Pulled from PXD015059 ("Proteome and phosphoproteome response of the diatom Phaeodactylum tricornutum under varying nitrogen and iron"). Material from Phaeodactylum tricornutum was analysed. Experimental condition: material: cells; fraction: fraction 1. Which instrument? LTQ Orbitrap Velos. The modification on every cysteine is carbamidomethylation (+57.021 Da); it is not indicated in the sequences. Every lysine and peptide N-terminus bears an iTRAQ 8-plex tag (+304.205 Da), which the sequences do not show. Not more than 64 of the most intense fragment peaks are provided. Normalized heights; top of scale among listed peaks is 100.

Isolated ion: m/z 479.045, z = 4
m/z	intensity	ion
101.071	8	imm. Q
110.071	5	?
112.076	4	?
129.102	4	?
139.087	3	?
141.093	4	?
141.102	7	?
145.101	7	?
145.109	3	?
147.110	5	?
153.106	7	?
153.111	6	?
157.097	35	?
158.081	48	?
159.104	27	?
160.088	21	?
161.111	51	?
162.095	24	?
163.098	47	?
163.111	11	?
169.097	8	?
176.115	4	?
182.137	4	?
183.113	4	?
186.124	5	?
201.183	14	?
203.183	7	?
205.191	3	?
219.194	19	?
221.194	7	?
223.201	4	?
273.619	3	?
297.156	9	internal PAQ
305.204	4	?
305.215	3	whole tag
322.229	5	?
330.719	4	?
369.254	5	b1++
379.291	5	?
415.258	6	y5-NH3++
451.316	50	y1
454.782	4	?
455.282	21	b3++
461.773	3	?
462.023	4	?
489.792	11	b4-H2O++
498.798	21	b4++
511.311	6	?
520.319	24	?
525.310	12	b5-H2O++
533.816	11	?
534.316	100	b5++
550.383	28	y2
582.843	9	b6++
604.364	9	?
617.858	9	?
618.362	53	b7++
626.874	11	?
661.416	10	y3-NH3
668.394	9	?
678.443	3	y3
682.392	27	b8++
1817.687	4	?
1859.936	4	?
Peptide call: KGDSAPAQVK
Conf.: 99%
Formula: C63[13C]21H145N22[15N]3O24
Calculated monoisotopic mass: 1912.1510 Da
Matched intensity: 42%
Bonds covered: 8 of 9
Residues the ladder does not order: G2-D3